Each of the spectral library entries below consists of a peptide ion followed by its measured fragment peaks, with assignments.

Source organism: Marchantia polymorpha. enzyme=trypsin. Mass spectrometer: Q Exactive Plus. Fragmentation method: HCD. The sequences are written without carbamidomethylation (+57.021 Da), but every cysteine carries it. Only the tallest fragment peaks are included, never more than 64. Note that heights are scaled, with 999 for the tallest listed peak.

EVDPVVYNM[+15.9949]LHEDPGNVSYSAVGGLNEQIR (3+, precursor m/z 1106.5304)
[886.471,999] [y8],
[985.528,564],
[984.497,374],
[1143.609,372] [y11],
[1393.705,350] [y13],
[487.250,296],
[829.451,280] [y7],
[1056.579,242] [y10],
[201.123,216] [a2],
[522.254,193] [b5-H2O],
[169.133,184] [internal PV-CO],
[1306.670,182] [y12],
[1340.125,175] [y24++],
[326.135,153] [b3-H2O],
[639.332,152] [b6],
[211.107,145] [b2-H2O],
[1488.219,143],
[494.260,143],
[659.344,142] [y5],
[312.154,129] [internal VDP],
[540.265,129] [b5],
[175.118,126] [y1],
[197.128,121] [internal PV],
[1760.888,114] [y17],
[791.368,111],
[741.836,103],
[1389.660,102] [y25++],
[183.112,101],
[296.197,100] [internal PVV],
[1487.737,99],
[387.184,97],
[1214.551,97],
[880.946,96] [y17++],
[600.339,96],
[621.321,95] [b6-H2O],
[229.117,94] [b2],
[1113.541,92],
[1308.123,83] [y24-CH4SO++],
[1286.549,82],
[983.504,75],
[1241.609,72],
[411.221,72] [internal VDPV],
[772.432,71] [y6],
[344.144,70] [b3],
[919.362,69],
[492.755,68],
[1557.686,68] [b13],
[1258.582,67] [y23++],
[423.185,67] [b4-H2O],
[1224.579,64],
[269.124,61] [internal PGN],
[441.197,59] [b4],
[954.433,57] [b17-NH3++],
[136.075,57] [Y immonium],
[368.193,56] [internal PGNV],
[645.315,56],
[834.887,55],
[1413.688,55],
[240.133,54],
[227.102,53],
[512.277,53],
[802.403,52] [b7],
[416.259,51] [y3],
[1215.534,51]
Conf.: firm